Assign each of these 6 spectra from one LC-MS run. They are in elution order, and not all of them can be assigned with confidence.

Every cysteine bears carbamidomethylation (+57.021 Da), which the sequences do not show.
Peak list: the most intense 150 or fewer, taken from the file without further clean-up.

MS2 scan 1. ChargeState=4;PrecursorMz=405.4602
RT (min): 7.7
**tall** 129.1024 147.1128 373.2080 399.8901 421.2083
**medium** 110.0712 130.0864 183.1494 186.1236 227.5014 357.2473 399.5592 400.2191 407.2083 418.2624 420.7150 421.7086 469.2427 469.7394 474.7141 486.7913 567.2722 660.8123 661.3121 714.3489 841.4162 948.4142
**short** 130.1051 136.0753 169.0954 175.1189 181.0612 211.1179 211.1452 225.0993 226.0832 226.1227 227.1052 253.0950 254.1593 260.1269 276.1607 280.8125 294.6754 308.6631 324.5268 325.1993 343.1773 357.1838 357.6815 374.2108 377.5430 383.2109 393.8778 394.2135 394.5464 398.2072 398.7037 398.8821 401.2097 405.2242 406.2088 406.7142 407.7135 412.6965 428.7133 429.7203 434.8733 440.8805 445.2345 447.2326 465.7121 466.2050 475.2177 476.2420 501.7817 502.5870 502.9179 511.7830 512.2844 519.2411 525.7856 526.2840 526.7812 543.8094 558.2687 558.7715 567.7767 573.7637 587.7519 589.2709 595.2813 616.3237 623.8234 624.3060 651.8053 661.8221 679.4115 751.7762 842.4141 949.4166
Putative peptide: unidentified
Measured neutral mass: 1617.812 Da

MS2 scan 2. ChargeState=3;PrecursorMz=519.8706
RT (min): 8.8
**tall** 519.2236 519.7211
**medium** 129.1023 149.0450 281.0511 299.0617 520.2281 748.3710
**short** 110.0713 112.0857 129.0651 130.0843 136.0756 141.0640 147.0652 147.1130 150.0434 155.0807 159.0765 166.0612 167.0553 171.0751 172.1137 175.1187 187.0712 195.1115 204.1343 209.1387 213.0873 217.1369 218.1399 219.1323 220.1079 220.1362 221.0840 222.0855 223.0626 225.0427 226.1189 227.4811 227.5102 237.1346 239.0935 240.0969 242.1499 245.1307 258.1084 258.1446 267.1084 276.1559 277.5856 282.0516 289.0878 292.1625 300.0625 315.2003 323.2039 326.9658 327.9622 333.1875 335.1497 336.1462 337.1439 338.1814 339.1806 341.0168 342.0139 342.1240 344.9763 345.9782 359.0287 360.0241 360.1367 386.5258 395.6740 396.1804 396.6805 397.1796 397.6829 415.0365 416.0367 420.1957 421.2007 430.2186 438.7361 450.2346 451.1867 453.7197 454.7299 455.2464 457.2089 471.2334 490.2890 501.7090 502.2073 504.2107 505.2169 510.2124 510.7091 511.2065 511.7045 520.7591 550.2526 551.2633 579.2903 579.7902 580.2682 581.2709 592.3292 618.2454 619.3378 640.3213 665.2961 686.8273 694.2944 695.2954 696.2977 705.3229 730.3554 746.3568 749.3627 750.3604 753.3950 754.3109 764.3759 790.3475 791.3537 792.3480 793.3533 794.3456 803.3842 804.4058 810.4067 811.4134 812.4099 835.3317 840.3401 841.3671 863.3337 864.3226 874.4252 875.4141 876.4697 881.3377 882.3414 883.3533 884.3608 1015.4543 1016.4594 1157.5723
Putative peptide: unknown
Measured neutral mass: 1556.590 Da

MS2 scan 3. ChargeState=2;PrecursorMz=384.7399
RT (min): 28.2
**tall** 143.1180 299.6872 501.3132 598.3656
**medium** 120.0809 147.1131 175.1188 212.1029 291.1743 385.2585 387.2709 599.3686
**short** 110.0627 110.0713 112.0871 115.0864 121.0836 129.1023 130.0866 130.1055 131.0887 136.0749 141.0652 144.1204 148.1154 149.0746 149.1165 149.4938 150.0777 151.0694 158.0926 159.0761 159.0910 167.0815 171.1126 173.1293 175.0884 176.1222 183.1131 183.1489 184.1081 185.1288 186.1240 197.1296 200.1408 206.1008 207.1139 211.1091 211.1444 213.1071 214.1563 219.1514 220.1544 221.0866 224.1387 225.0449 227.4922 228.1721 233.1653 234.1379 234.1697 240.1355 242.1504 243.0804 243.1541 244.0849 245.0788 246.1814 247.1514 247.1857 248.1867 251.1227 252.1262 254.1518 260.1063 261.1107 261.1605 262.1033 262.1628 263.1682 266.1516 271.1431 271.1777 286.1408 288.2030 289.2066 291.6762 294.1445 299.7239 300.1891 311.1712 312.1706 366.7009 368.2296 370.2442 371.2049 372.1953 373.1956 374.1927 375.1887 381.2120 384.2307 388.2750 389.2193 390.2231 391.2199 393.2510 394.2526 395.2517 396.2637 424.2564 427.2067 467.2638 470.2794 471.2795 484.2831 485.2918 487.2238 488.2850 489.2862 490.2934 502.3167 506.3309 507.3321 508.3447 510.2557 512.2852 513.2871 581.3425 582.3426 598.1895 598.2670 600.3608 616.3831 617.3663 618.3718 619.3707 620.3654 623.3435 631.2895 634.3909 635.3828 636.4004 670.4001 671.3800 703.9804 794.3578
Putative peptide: GIPNVLR
Probability correct: 80%
Other contenders: nothing close
Measured neutral mass: 767.465 Da
Fragment assignments: 175.1188 y1+, 288.2030 y2+, 387.2709 y3+, 501.3132 y4+, 598.3656 y5+, 299.6872 y5++, 171.1126 b2+, 158.0926 y1-NH3+, 271.1777 y2-NH3+, 370.2442 y3-NH3+, 484.2831 y4-NH3+, 581.3425 y5-NH3+, 291.1743 y5-NH3++, 143.1180 a2+, 183.1489 int(IP-CO), 184.1081 int(PN-CO), 211.1444 int(IP), 212.1029 int(PN), 311.1712 int(PNV), 424.2564 int(IPNV), 112.0871 imm R-NH3, 144.1204 a2+ isotope, 176.1222 y1+ isotope, 213.1071 int(PN) isotope, 289.2066 y2+ isotope, 291.6762 y5-NH3++ isotope, 300.1891 y5++ isotope, 388.2750 y3+ isotope, 502.3167 y4+ isotope, 582.3426 y5-NH3+ isotope, 599.3686 y5+ isotope

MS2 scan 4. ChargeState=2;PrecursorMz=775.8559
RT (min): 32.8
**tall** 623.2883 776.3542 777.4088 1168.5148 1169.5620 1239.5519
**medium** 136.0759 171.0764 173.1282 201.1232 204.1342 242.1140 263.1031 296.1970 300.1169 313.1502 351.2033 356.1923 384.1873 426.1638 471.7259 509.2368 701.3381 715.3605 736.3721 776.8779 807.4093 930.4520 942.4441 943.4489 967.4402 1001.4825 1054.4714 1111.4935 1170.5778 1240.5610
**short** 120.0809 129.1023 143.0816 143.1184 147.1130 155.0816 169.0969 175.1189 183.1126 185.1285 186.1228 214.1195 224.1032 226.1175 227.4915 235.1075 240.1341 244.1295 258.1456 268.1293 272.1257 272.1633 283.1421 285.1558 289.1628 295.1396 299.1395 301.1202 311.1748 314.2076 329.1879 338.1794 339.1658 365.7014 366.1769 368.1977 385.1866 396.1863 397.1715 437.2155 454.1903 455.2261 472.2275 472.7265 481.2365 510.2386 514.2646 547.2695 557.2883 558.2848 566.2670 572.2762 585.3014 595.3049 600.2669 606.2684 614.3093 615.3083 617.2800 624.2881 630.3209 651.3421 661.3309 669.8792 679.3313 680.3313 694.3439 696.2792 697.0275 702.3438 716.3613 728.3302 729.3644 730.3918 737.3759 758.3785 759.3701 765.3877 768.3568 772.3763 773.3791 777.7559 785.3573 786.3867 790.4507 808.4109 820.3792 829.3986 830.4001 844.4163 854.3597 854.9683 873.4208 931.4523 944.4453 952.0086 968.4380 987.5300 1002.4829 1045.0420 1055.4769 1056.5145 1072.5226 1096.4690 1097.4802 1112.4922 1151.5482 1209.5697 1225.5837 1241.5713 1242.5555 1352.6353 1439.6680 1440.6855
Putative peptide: unknown
Measured neutral mass: 1549.697 Da

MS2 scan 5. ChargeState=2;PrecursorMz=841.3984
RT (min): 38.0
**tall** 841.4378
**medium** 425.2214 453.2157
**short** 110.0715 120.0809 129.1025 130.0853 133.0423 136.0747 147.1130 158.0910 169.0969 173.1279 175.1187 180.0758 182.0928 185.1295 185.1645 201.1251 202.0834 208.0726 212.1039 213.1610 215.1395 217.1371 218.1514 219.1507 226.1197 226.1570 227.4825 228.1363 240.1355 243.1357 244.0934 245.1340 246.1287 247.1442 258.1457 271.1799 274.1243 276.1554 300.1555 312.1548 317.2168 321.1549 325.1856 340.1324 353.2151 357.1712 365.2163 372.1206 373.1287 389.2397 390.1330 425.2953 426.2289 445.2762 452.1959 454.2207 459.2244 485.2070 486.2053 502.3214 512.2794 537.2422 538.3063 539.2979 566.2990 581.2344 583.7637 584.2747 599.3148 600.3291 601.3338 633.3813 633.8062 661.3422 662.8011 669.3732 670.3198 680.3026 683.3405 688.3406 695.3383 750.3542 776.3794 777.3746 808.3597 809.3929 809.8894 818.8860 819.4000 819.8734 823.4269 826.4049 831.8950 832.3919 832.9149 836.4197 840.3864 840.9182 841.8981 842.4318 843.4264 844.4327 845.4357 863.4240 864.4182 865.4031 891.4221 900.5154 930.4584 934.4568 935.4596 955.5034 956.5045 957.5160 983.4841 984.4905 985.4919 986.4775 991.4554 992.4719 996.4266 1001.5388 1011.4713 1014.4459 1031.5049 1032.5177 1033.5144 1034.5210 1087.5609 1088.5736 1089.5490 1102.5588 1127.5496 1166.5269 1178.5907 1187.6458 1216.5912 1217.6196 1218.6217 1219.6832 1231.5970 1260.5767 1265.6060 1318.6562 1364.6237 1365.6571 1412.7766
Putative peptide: not identified
Measured neutral mass: 1680.782 Da

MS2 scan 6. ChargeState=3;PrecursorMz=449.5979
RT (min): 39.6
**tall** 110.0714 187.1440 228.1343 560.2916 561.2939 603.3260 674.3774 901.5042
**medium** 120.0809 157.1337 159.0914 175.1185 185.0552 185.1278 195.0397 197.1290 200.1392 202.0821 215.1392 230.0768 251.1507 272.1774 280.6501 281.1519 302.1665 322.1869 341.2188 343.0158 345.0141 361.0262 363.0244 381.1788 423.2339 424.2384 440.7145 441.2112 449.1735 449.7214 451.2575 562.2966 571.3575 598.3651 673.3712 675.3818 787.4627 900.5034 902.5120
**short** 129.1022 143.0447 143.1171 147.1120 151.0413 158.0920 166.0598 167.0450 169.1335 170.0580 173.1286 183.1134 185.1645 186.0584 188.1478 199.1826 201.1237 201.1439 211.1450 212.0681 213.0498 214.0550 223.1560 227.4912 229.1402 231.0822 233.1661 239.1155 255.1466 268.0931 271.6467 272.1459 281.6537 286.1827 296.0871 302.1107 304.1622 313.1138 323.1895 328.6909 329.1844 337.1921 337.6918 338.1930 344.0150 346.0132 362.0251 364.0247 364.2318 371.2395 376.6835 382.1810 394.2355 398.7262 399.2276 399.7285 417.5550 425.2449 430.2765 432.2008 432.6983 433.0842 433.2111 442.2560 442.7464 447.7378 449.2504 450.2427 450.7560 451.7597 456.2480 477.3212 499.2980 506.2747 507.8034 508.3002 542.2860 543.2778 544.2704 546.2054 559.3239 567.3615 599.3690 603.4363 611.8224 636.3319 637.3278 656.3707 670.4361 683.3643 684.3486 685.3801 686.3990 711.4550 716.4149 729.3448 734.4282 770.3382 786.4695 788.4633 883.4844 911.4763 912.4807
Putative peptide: HLLLVDPEGVVR
Probability correct: 90%
Other contenders: nothing close
Mods: none
Chemical formula: C61H103N17O17
Bonds covered: 7 of 11
Measured neutral mass: 1345.772 Da
Fragment assignments: 175.1185 y1+, 430.2765 y4+, 559.3239 y5+, 656.3707 y6+, 328.6909 y6++, 251.1507 b2+, 364.2318 b3+, 477.3212 b4+, 158.0920 y1-NH3+, 542.2860 y5-NH3+, 271.6467 y5-NH3++, 223.1560 a2+, 110.0714 imm H

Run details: The sample analysed here came from Bos taurus. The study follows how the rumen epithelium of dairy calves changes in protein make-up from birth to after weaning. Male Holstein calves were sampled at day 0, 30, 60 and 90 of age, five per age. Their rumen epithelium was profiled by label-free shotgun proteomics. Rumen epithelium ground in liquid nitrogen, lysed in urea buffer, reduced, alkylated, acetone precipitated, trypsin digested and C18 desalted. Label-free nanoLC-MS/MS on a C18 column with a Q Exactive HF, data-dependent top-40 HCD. Conditions of this sample: strain: Holstein; material: rumen epithelium. The protease here was trypsin. The instrument was Q Exactive HF, and the fragmentation method was HCD.